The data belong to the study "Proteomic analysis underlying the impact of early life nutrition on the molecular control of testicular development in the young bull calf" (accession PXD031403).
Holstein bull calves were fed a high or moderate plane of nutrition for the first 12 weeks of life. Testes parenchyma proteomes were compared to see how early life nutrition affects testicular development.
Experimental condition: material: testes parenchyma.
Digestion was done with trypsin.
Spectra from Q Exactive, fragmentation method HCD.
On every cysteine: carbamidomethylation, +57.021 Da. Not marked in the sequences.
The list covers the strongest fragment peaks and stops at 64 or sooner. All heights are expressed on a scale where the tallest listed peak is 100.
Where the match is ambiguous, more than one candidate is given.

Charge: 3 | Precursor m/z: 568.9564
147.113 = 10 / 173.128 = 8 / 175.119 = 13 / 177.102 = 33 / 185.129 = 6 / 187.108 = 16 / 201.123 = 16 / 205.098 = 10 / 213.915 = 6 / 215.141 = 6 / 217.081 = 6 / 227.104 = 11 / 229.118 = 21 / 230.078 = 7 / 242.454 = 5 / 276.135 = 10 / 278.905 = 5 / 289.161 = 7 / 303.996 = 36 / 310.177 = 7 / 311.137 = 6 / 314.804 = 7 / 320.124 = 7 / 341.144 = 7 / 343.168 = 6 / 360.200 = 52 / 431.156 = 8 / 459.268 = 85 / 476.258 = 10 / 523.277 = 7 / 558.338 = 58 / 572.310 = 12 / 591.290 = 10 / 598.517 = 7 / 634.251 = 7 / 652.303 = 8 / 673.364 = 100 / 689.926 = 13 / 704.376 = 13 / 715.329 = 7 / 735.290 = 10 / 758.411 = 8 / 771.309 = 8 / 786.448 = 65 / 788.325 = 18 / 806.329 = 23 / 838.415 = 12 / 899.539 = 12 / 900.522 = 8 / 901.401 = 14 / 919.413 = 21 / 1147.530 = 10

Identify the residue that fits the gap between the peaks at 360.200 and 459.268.
Difference 99.068, in line with valine (V) (residue mass 99.068).

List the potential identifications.
#1 GFGTDEQAIIDVVANR [99%]

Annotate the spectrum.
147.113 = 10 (?) / 173.128 = 8 (?) / 175.119 = 13 (y1) / 177.102 = 33 (a2) / 185.129 = 6 (internal AI) / 187.108 = 16 (?) / 201.123 = 16 (internal ID-CO) / 205.098 = 10 (b2) / 213.915 = 6 (?) / 215.141 = 6 (?) / 217.081 = 6 (internal TD) / 227.104 = 11 (?) / 229.118 = 21 (internal ID) / 230.078 = 7 (?) / 242.454 = 5 (?) / 276.135 = 10 (?) / 278.905 = 5 (?) / 289.161 = 7 (y2) / 303.996 = 36 (?) / 310.177 = 7 (?) / 311.137 = 6 (?) / 314.804 = 7 (?) / 320.124 = 7 (?) / 341.144 = 7 (?) / 343.168 = 6 (y3-NH3) / 360.200 = 52 (y3) / 431.156 = 8 (?) / 459.268 = 85 (y4) / 476.258 = 10 (?) / 523.277 = 7 (?) / 558.338 = 58 (y5) / 572.310 = 12 (?) / 591.290 = 10 (?) / 598.517 = 7 (?) / 634.251 = 7 (?) / 652.303 = 8 (?) / 673.364 = 100 (y6) / 689.926 = 13 (?) / 704.376 = 13 (?) / 715.329 = 7 (?) / 735.290 = 10 (b7) / 758.411 = 8 (?) / 771.309 = 8 (?) / 786.448 = 65 (y7) / 788.325 = 18 (b8-H2O) / 806.329 = 23 (b8) / 838.415 = 12 (?) / 899.539 = 12 (y8) / 900.522 = 8 (?) / 901.401 = 14 (b9-H2O) / 919.413 = 21 (b9) / 1147.530 = 10 (b11)